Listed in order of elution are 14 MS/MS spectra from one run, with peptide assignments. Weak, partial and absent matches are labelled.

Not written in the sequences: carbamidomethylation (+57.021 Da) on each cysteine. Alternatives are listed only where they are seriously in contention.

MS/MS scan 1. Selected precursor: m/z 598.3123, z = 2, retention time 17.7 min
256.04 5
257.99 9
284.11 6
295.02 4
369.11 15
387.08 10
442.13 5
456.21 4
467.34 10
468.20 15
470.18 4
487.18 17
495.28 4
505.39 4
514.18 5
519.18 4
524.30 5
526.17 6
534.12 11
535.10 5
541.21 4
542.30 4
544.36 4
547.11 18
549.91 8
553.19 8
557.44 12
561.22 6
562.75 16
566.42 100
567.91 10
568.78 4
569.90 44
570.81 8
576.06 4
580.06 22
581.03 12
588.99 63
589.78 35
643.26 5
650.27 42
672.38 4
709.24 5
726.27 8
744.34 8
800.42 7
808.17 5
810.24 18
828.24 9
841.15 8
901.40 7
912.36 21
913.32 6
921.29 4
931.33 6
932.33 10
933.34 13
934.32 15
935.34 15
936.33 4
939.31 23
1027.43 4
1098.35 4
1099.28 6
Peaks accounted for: 672.38: y6+; 800.42: y8+ +GA; 901.40: y9+ +T; 295.02: b2+ +M[+15.9949]M[+15.9949]; 524.30: b5+ +TGA; 808.17: b8+ +GNI; 921.29: b9+ +L; 553.19: a6+; 588.99: parent-H2O++
Peptide matches:
1. M[+15.9949]M[+15.9949]TGAGNILKK (95%)
Formula: C49H90N14O16S2; Explained intensity: 14%; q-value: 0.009; Measured neutral mass: 1194.610 Da

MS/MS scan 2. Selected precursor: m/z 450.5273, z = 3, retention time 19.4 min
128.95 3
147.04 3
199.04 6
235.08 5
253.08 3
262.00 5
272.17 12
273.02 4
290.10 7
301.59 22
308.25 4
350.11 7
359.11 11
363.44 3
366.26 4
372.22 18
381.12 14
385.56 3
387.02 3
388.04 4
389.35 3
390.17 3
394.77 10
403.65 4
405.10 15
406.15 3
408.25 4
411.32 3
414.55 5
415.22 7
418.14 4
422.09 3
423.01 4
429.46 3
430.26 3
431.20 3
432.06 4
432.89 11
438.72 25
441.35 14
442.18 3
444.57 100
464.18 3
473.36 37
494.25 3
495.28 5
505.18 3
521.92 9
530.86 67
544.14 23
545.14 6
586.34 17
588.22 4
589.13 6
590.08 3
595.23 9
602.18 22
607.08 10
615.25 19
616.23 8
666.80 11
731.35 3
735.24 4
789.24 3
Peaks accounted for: 147.04: y1+ +K; 381.12: y3+ +SF; 544.14: y4+ +Y; 615.25: y5+ +A; 308.25: y5++; 372.22: y6++ +K; 473.36: y8++ +SD; 530.86: y9++ +D; 595.23: y10++ +E; 290.10: b2+ +CE; 405.10: b3+ +D; 607.08: b5+ +SD; 735.24: b6+ +K; 403.65: b7++ +A; 602.18: b10++ +YSF; 521.92: y9-H2O++; 586.34: y10-H2O++; 387.02: b3-H2O+; 589.13: b5-H2O+; 359.11: b6-H2O++; 394.77: b7-H2O++; 262.00: a2+; 444.57: parent-H2O+++; 406.15: b3+ 13C; 545.14: y4+ 13C; 590.08: b5-H2O+ 13C; 616.23: y5+ 13C
Peptide matches:
1. CEDSDKAYSFK (99%)
Formula: C57H84N14O22S; Explained intensity: 67%; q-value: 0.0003; Measured neutral mass: 1348.560 Da

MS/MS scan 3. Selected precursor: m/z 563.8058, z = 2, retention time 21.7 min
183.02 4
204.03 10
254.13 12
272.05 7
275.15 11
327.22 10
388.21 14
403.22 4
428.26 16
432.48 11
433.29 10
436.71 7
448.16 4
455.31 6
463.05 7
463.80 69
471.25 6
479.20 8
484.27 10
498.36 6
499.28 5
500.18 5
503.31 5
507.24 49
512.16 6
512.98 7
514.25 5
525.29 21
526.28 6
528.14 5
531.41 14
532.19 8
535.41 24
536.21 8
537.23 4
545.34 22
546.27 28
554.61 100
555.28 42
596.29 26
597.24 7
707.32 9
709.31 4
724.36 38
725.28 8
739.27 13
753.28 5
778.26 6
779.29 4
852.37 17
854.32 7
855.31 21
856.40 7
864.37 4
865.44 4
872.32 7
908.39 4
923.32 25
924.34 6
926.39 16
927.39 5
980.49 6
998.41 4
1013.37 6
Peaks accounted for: 204.03: y2+ +GK; 275.15: y3+ +A; 388.21: y4+ +L; 525.29: y5+ +H; 596.29: y6+ +A; 724.36: y7+ +Q; 855.31: y8+ +M; 428.26: y8++; 926.39: y9+ +A; 463.80: y9++; 1013.37: y10+ +S; 507.24: y10++; 272.05: b3+ +LSA; 403.22: b4+ +M; 739.27: b7+ +QAH; 852.37: b8+ +L; 923.32: b9+ +A; 980.49: b10+ +G; 707.32: y7-NH3+; 908.39: y9-H2O+; 183.02: b2-H2O+; 254.13: b3-H2O+; 514.25: b5-NH3+; 554.61: parent-H2O++; 526.28: y5+ 13C; 597.24: y6+ 13C; 725.28: y7+ 13C; 856.40: y8+ 13C; 924.34: b9+ 13C; 927.39: y9+ 13C
Peptide matches:
1. LSAMQAHLAGK (99%)
Formula: C48H83N15O14S; Explained intensity: 63%; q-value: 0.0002; Measured neutral mass: 1125.597 Da

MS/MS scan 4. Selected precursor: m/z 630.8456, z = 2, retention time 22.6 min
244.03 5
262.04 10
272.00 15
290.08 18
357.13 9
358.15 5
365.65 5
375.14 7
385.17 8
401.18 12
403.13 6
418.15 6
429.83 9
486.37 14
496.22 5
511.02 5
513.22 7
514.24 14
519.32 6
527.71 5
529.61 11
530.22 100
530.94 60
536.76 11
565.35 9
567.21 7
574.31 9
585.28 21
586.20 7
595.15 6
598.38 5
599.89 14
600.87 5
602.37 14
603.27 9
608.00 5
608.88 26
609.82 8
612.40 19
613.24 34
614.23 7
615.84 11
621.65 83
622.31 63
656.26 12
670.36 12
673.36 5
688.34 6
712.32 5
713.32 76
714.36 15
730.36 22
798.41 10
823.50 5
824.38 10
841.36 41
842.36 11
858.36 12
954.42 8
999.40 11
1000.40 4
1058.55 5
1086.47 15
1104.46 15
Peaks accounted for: 418.15: y3+ +RSR; 602.37: y5+ +AL; 673.36: y6+ +A; 365.65: y7++ +G; 858.36: y8+ +Q; 429.83: y8++; 486.37: y9++ +L; 536.76: y10++ +T; 565.35: y11++ +G; 290.08: b3+ +MGT; 403.13: b4+ +L; 999.40: b10+; 1086.47: b11+ +S; 244.03: y2-H2O+; 401.18: y3-NH3+; 585.28: y5-NH3+; 656.26: y6-NH3+; 841.36: y8-NH3+; 954.42: y9-NH3+; 272.00: b3-H2O+; 385.17: b4-H2O+; 375.14: a4+; 1058.55: a11+; 262.04: y2+ or a3+; 514.24: b5-NH3+ or y4-NH3+; 530.94: b5+ or y4+; 713.32: b8-NH3+ or y7-NH3+; 730.36: y7+ or b8+; 621.65: parent-H2O++; 586.20: y5-NH3+ 13C; 842.36: y8-NH3+ 13C; 1000.40: b10+ 13C
Peptide matches:
1. MGTLQGAALRSR (99%)
Formula: C51H93N19O16S; Explained intensity: 55%; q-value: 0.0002; Measured neutral mass: 1259.677 Da

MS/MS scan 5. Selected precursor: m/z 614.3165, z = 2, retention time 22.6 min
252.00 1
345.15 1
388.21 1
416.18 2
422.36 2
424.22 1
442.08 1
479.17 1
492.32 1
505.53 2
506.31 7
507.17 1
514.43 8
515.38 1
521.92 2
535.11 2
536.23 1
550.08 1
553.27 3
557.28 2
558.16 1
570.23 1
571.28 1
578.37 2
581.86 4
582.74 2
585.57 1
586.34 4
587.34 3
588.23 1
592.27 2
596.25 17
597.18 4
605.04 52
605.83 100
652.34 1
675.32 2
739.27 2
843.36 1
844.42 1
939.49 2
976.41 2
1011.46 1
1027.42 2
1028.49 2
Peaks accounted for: 553.27: y5+; 739.27: y7+ +SV; 939.49: y9+ +SL; 675.32: b6+; 605.04: parent-H2O++
Peptide matches:
1. QCSLSVHAGIR (99%)
Formula: C50H86N18O16S; Explained intensity: 24%; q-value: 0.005; Measured neutral mass: 1226.618 Da

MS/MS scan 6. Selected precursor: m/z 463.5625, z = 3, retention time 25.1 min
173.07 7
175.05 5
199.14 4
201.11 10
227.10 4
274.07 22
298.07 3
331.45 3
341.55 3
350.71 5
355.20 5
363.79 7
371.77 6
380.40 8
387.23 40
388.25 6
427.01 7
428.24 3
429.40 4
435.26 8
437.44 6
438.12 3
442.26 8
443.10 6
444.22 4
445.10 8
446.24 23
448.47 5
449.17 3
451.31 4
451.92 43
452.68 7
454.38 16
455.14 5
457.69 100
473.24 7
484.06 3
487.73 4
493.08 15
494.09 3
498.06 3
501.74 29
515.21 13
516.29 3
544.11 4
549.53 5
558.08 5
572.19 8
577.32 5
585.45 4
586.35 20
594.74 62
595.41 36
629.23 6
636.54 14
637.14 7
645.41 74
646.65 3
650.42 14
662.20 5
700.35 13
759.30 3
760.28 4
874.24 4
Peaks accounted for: 175.05: y1+ +R; 274.07: y2+ +V; 387.23: y3+ +L; 515.21: y4+ +Q; 629.23: y5+ +N; 446.24: y7++ +FD; 594.74: y9++ +CH; 645.41: y10++ +T; 201.11: b2+ +VT; 760.28: b6+; 380.40: b6++; 874.24: b7+ +N; 501.74: b8++ +Q; 636.54: y10-H2O++; 173.07: a2+; 493.08: b8-H2O++ or b8-NH3++; 457.69: parent-H2O+++; 388.25: y3+ 13C; 516.29: y4+ 13C
Peptide matches:
1. VTCHFDNQLVR (99%)
Formula: C59H93N19O18S; Explained intensity: 57%; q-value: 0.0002; Measured neutral mass: 1387.666 Da

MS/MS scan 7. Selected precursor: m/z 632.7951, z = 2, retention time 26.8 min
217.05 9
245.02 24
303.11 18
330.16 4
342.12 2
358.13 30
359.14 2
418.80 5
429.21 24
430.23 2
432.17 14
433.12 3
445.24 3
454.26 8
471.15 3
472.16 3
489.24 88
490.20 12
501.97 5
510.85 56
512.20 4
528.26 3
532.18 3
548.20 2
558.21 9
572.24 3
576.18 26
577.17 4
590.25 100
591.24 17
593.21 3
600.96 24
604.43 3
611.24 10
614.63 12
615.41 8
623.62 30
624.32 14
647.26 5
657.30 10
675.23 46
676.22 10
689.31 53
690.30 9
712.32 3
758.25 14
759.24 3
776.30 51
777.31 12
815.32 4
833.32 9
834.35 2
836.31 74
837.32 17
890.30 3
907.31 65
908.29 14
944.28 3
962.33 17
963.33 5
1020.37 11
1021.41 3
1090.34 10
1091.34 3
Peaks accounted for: 303.11: y2+ +QR; 432.17: y3+ +E; 489.24: y4+ +G; 590.25: y5+ +T; 689.31: y6+ +V; 836.31: y7+ +M[+15.9949]; 418.80: y7++; 907.31: y8+ +A; 454.26: y8++; 1020.37: y9+ +L; 510.85: y9++; 245.02: b2+ +DE; 358.13: b3+ +L; 429.21: b4+ +A; 576.18: b5+ +M[+15.9949]; 675.23: b6+ +V; 776.30: b7+ +T; 833.32: b8+ +G; 962.33: b9+ +E; 1090.34: b10+ +Q; 471.15: y4-H2O+; 472.16: y4-NH3+; 572.24: y5-H2O+; 890.30: y8-NH3+; 558.21: b5-H2O+; 657.30: b6-H2O+; 758.25: b7-H2O+; 815.32: b8-H2O+; 944.28: b9-H2O+; 217.05: a2+; 330.16: a3+; 548.20: a5+; 647.26: a6+; 623.62: parent-H2O++; 359.14: b3+ 13C; 430.23: b4+ 13C; 433.12: y3+ 13C; 490.20: y4+ 13C; 577.17: b5+ 13C; 591.24: y5+ 13C; 676.22: b6+ 13C; 690.30: y6+ 13C; 759.24: b7-H2O+ 13C; 777.31: b7+ 13C; 834.35: b8+ 13C; 837.32: y7+ 13C; 908.29: y8+ 13C; 963.33: b9+ 13C; 1021.41: y9+ 13C; 1091.34: b10+ 13C
Peptide matches:
1. DELAM[+15.9949]VTGEQR (99%)
Formula: C50H85N15O21S; Explained intensity: 91%; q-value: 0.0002; Measured neutral mass: 1263.576 Da

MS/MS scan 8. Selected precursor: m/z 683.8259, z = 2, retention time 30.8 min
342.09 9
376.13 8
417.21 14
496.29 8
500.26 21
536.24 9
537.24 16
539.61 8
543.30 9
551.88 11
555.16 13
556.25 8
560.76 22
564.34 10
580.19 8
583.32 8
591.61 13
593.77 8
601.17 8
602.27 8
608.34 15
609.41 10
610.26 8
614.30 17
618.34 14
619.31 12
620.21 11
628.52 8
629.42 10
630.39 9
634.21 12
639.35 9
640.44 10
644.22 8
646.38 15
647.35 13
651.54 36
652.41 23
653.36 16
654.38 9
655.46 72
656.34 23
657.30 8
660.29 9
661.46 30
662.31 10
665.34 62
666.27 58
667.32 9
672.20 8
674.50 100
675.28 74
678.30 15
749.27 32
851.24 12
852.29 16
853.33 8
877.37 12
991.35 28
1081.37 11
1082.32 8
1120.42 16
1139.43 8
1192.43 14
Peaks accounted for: 417.21: y3+ +LER; 564.34: y4+ +M[+15.9949]; 678.30: y5+ +N; 749.27: y6+ +A; 877.37: y7+ +Q; 991.35: y8+ +N; 496.29: y8++; 1120.42: y9+ +E; 560.76: y9++; 634.21: y10++ +F; 376.13: b3+ +VFE; 618.34: b5+ +NQ; 1192.43: b10+; 601.17: b5-NH3+; 672.20: b6-NH3+; 674.50: parent-H2O++
Peptide matches:
1. VFENQANM[+15.9949]LER (99%)
Formula: C57H91N17O20S; Explained intensity: 29%; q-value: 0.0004; Measured neutral mass: 1365.637 Da

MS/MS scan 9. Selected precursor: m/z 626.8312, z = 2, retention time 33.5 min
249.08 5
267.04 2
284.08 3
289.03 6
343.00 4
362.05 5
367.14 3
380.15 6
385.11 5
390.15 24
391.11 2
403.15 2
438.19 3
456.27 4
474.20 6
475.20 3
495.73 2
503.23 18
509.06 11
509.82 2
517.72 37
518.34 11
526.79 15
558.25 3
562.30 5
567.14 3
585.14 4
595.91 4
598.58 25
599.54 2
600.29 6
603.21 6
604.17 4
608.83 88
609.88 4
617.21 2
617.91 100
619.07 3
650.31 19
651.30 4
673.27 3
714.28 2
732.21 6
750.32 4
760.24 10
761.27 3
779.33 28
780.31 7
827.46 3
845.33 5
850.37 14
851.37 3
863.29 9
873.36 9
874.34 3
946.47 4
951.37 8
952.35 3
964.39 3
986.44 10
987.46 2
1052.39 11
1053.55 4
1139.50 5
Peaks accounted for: 289.03: y2+ +NR; 390.15: y3+ +T; 503.23: y4+ +L; 650.31: y5+ +F; 779.33: y6+ +E; 850.37: y7+ +A; 951.37: y8+ +T; 1052.39: y9+ +T; 526.79: y9++; 1139.50: y10+ +S; 403.15: b4+; 474.20: b5+ +A; 603.21: b6+ +E; 750.32: b7+ +F; 863.29: b8+ +L; 964.39: b9+ +T; 517.72: y9-H2O++; 284.08: b3-H2O+; 385.11: b4-H2O+; 456.27: b5-H2O+; 585.14: b6-H2O+; 732.21: b7-H2O+; 845.33: b8-H2O+; 946.47: b9-H2O+; 617.91: parent-H2O++; 391.11: y3+ 13C; 651.30: y5+ 13C; 780.31: y6+ 13C; 851.37: y7+ 13C; 952.35: y8+ 13C; 1053.55: y9+ 13C
Peptide matches:
1. ISTTAEFLTNR (99%)
Formula: C54H89N15O19; Explained intensity: 59%; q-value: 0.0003; Measured neutral mass: 1251.648 Da

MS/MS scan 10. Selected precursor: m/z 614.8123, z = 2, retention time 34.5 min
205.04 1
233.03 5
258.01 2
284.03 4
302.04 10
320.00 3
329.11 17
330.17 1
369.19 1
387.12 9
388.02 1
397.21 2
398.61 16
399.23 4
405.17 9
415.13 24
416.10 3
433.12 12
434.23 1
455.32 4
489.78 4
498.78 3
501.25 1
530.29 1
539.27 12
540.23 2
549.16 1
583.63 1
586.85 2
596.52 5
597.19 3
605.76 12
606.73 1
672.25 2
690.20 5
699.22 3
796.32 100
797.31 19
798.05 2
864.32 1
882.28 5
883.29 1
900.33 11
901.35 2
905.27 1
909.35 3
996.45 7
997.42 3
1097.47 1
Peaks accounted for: 329.11: y3+ +PGR; 539.27: y5+ +PL; 699.22: y6+ +C; 796.32: y7+ +P; 398.61: y7++; 909.35: y8+ +L; 455.32: y8++; 996.45: y9+ +S; 498.78: y9++; 233.03: b2+ +MT; 320.00: b3+ +S; 433.12: b4+ +L; 690.20: b6+ +PC; 900.33: b8+ +PL; 997.42: b9+ +P; 489.78: y9-H2O++; 302.04: b3-H2O+; 415.13: b4-H2O+; 672.25: b6-H2O+; 882.28: b8-H2O+; 205.04: a2+; 405.17: a4+; 605.76: parent-H2O++; 434.23: b4+ 13C; 540.23: y5+ 13C; 797.31: y7+ 13C; 883.29: b8-H2O+ 13C; 901.35: b8+ 13C
Peptide matches:
1. MTSLPCPLPGR (99%)
Formula: C52H89N15O15S2; Explained intensity: 86%; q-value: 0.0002; Measured neutral mass: 1227.610 Da

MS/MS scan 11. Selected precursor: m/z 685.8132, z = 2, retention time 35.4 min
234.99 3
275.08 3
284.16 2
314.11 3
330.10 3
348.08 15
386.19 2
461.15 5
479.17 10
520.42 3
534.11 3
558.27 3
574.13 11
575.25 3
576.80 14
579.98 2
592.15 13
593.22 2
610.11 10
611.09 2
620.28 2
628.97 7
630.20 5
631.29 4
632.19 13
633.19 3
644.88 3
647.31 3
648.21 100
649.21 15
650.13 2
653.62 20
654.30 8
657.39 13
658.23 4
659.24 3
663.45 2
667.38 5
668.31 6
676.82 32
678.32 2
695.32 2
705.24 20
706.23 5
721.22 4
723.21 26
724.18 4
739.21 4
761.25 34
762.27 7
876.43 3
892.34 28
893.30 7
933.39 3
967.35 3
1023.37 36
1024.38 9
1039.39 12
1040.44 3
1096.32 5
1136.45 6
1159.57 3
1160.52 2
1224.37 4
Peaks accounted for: 275.08: y2+ +QK; 648.21: y5+ +PM[+15.9949]E; 761.25: y6+ +L; 892.34: y7+ +M; 1023.37: y8+ +M; 1136.45: y9+ +I; 234.99: b2+ +M[+15.9949]S; 348.08: b3+ +I; 479.17: b4+ +M; 610.11: b5+ +M; 723.21: b6+ +L; 967.35: b8+ +PM[+15.9949]; 1096.32: b9+ +E; 1224.37: b10+ +Q; 386.19: y3-H2O+; 534.11: y4-NH3+; 330.10: b3-H2O+; 461.15: b4-H2O+; 592.15: b5-H2O+; 705.24: b6-H2O+; 695.32: a6+; 676.82: parent-H2O++; 593.22: b5-H2O+ 13C; 611.09: b5+ 13C; 649.21: y5+ 13C; 706.23: b6-H2O+ 13C; 724.18: b6+ 13C; 762.27: y6+ 13C; 893.30: y7+ 13C; 1024.38: y8+ 13C
Peptide matches:
1. M[+15.9949]SIMMLPM[+15.9949]EQK (75%)
2. MSIM[+15.9949]MLPM[+15.9949]EQK (20%)
Measured neutral mass: 1369.612 Da

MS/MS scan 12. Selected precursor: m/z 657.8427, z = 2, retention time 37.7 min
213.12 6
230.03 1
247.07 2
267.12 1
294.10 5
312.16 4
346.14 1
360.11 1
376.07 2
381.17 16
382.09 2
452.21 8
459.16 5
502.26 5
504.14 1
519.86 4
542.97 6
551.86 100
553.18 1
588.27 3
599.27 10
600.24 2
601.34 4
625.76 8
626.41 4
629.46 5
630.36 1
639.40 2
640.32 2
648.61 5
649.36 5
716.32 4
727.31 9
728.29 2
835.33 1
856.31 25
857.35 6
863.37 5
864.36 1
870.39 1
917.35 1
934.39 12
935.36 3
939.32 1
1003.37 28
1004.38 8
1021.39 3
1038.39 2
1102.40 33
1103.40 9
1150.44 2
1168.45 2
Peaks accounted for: 381.17: y3+ +SFK; 452.21: y4+ +A; 599.27: y5+ +F; 727.31: y6+ +Q; 856.31: y7+ +E; 1003.37: y8+ +M[+15.9949]; 502.26: y8++; 1102.40: y9+ +V; 551.86: y9++; 601.34: y10++ +V; 213.12: b2+ +LV; 312.16: b3+ +V; 459.16: b4+ +M[+15.9949]; 588.27: b5+ +E; 716.32: b6+ +Q; 863.37: b7+ +F; 934.39: b8+ +A; 1021.39: b9+ +S; 382.09: y3+ 13C; 600.24: y5+ 13C; 728.29: y6+ 13C; 857.35: y7+ 13C; 864.36: b7+ 13C; 935.36: b8+ 13C; 1103.40: y9+ 13C
Peptide matches:
1. LVVM[+15.9949]EQFASFK (99%)
Formula: C61H95N13O17S; Explained intensity: 80%; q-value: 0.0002; Measured neutral mass: 1313.671 Da

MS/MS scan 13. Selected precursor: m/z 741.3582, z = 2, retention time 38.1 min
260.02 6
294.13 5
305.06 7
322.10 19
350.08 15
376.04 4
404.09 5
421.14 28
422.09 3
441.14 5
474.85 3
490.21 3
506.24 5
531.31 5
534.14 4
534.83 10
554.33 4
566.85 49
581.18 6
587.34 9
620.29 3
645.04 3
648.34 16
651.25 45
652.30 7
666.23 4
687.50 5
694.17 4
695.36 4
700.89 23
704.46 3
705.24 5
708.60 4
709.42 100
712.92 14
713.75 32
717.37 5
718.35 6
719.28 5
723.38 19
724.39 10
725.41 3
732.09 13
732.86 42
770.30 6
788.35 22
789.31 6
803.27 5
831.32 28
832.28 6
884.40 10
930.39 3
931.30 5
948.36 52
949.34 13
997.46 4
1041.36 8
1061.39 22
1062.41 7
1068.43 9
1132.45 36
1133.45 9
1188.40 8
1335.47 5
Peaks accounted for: 294.13: y2+ +FK; 441.14: y3+ +M[+15.9949]; 554.33: y4+ +L; 651.25: y5+ +P; 788.35: y6+ +H; 948.36: y7+ +C; 474.85: y7++; 1061.39: y8+ +I; 531.31: y8++; 1132.45: y9+ +A; 566.85: y9++; 648.34: y10++ +Y; 350.08: b2+ +WY; 421.14: b3+ +A; 534.14: b4+ +I; 694.17: b5+ +C; 831.32: b6+ +H; 1041.36: b8+ +PL; 1188.40: b9+ +M[+15.9949]; 1335.47: b10+ +F; 770.30: y6-H2O+; 930.39: y7-H2O+; 931.30: y7-NH3+; 404.09: b3-NH3+; 322.10: a2+; 506.24: a4+; 666.23: a5+; 803.27: a6+; 732.09: parent-H2O++; 422.09: b3+ 13C; 652.30: y5+ 13C; 789.31: y6+ 13C; 832.28: b6+ 13C; 949.34: y7+ 13C; 1062.41: y8+ 13C; 1133.45: y9+ 13C
Peptide matches:
1. WYAICHPLM[+15.9949]FK (99%)
Formula: C71H100N16O15S2; Explained intensity: 58%; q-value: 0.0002; Measured neutral mass: 1480.702 Da

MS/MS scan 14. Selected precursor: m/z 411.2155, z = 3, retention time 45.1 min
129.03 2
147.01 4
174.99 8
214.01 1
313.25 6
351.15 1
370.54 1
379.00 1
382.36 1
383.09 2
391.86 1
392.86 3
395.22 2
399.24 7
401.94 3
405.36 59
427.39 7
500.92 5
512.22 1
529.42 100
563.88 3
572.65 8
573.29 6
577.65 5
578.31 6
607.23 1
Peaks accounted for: 399.24: y3+ +HDK; 313.25: y5++ +LL; 427.39: y7++ +ID; 500.92: y8++ +F; 529.42: y9++ +G; 572.65: y10++ +S; 174.99: b2+ +SS; 607.23: b6+; 563.88: y10-H2O++; 405.36: parent-H2O+++
Peptide matches:
1. SSGFIDLLHDK (99%)
Formula: C55H86N14O18; Explained intensity: 83%; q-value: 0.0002; Measured neutral mass: 1230.625 Da

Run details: Instrument: Orbitrap Fusion ETD; fragmentation: CID. Expect fragment mass errors of up to 0.5 m/z. The sample consists of synthetic peptides.